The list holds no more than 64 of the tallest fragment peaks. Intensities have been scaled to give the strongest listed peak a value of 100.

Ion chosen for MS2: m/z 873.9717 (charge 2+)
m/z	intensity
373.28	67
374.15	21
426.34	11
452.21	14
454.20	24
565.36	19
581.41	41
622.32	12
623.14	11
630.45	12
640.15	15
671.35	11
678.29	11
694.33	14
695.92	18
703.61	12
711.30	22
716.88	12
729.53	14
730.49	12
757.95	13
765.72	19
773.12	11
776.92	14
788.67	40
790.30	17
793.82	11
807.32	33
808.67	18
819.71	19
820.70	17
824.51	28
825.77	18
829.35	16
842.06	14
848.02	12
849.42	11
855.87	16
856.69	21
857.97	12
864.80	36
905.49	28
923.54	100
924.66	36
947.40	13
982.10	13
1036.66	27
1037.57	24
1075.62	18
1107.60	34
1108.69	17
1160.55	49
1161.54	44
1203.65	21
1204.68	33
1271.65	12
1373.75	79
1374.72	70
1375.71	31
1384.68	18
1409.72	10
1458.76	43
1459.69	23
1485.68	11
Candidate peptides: {"NFTNYALGTTVILGEK(+6)": "near certain, 99%"}
Modifications: a heavy SILAC label on K16
Chemical formula: C73[13C]6H125N19O25
Monoisotopic mass: 1745.9295 Da
Mass error: -0.4 ppm
Explained intensity: 30%
Backbone bonds with an ion: 7 of 15
From protein: S100 calcium binding protein A7 like 2 (S100a7l2, G3UWB8)
Protein positions: 18-33
Order taken from the database: N1-F2, N4-Y5, G8-V11, L13-K16
Ion assignments:
m/z 452.21: y4
m/z 565.36: y5
m/z 622.32: b5-H2O
m/z 640.15: b5
m/z 694.33: b6-NH3
m/z 711.30: b6
m/z 807.32: b7-NH3
m/z 824.51: b7
m/z 864.80: precursor-H2O(2+)
m/z 905.49: y9-H2O
m/z 923.54: y9
m/z 924.66: y9 isotope
m/z 1036.66: y10
m/z 1107.60: y11
m/z 1108.69: y11 isotope
m/z 1384.68: y13
m/z 1485.68: y14

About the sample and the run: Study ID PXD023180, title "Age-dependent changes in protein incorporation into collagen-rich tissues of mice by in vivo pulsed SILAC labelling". The analysed material came from Mus musculus. Sample details: treatment: pulsed SILAC heavy lysine diet. Proteins were digested with trypsin. Ion dissociation was performed by CID. MS2 resolution: low (0.5 m/z tolerance).